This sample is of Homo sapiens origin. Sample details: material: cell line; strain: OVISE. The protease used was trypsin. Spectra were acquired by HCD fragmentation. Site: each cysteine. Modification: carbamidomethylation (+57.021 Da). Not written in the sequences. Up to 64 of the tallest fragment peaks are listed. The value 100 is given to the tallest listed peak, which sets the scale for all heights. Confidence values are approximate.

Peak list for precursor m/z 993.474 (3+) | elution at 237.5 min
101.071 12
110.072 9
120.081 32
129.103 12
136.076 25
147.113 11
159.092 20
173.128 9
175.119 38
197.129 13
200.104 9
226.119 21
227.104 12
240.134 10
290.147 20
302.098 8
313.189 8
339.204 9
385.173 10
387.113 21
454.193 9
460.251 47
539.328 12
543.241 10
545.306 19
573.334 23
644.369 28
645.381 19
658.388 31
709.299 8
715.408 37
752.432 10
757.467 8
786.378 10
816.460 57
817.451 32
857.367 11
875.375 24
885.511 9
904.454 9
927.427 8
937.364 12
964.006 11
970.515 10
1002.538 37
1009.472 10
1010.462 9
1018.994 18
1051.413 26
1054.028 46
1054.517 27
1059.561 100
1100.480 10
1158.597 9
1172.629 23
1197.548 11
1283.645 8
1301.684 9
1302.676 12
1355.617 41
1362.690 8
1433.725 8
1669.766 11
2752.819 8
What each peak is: y1 +R at 175.119, y2 +D at 290.147, y4 +GL at 460.251, y5 +L at 573.334, y6 +A at 644.369, y7 +A at 715.408, y8 +T at 816.460, y9 +W at 1002.538, y10 +G at 1059.561, y11 +L at 1172.629, y12 +E at 1301.684, y18++ at 964.006, b3 +EGD at 302.098, b6 +VAA at 543.241, b9 +CYA at 937.364, b10 +N at 1051.413, b5-H2O at 454.193, internal-AQ at 200.104, internal-LAQ at 313.189, imm. Q at 101.071, imm. Y at 136.076, imm. W at 159.092
First choice: EGDVAACYANPSLAQEELGWTAALGLDR as its M+1 isotope
Posterior probability: 0.90
Other possibilities: nothing close
Modified residues: only the fixed ones | Chemical formula: C128H197N35O45S | Theoretical neutral mass: 2976.3924 Da | Intensity explained: 48% | Cleavages seen: 15 of 27